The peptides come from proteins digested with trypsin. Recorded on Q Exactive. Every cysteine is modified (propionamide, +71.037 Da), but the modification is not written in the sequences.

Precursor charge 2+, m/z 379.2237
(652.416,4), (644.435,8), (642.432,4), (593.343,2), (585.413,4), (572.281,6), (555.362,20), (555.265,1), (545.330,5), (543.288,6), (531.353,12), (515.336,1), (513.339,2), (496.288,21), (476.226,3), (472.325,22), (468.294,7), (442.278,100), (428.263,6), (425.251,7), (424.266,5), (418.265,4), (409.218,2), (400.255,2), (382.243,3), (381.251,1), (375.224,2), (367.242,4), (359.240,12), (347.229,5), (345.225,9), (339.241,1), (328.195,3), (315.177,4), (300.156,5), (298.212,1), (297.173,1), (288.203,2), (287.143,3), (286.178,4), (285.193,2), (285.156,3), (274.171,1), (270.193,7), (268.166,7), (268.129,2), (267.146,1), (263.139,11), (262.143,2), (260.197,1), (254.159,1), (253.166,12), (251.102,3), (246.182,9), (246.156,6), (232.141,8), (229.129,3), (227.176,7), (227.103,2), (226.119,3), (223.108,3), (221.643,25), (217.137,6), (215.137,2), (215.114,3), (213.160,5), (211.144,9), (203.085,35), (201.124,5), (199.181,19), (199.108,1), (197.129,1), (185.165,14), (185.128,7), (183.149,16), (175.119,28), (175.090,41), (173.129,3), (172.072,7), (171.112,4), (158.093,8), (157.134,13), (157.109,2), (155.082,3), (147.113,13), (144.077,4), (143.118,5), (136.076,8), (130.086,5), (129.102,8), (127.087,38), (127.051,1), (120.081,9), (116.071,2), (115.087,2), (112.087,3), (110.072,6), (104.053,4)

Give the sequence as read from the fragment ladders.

For the precursor at m/z 379.2237 in charge state 2+, the neutral mass is 756.433 Da.

We read the y series from the C-terminus, starting from water plus a proton (19.018):
y1 175.119: +156.101 = R
y2 232.141: +57.022 = G
y3 345.225: +113.084 = L/I
y4 442.278: +97.053 = P
y5 555.362: +113.084 = L/I
Interval from the last y ion to the full peptide (MH+): 202.08 = a gap that may be A + M, or D + S, or T + T (this step gives no order)

Sequence with mass gaps: {202.08}LPLGR. L stands for leucine or isoleucine, which have the same mass.

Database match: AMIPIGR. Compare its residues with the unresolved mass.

202.08 = AM (calculated 202.078)
Its calculated mass is 756.432 Da, and the precursor gives 756.433.

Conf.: confident
Labelled peaks:
104.05 → imm. M
112.09 → imm. R-NH3
157.11 → y1-H2O
158.09 → y1-NH3
175.09 → a2
175.12 → y1
203.09 → b2
215.11 → y2-NH3
221.64 → y4 2+
232.14 → y2
268.17 → PIG internal
328.20 → y3-NH3
345.23 → y3
381.25 → IPIG internal
424.27 → y4-H2O
425.25 → y4-NH3
442.28 → y4
555.36 → y5